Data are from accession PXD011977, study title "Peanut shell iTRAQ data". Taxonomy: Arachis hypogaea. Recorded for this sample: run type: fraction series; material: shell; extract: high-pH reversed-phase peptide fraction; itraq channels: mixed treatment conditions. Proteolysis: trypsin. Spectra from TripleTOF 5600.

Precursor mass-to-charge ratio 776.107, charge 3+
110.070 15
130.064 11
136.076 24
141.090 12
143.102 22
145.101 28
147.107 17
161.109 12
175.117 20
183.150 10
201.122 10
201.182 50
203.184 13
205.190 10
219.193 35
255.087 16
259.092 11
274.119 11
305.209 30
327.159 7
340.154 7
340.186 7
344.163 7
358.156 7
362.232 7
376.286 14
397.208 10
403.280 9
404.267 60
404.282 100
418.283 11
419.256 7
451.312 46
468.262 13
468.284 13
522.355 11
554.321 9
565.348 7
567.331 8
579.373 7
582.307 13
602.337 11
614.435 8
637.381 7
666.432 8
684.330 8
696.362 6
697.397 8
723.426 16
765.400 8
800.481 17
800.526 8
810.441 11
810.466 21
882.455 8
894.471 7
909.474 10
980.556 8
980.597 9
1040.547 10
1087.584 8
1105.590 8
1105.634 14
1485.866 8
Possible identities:
1. (itraq8)-VPLEGFSALQGISGSQK(itraq8): 99%
Theoretical neutral mass: 2325.3154 Da
Backbone bonds with an ion: 8 of 16
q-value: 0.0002
Stretches of unproven order: P2-G5, F6-A8, L9-Q10, G11-I12, G14-S15
Peak labels:
451.312: y1
579.373: y2
723.426: y4
810.466: y5
980.556: y7
404.282: b1
800.481: b5
1105.634: b8
376.286: a1
340.186: internal PLE
397.208: internal PLEG
305.209: cleaved tag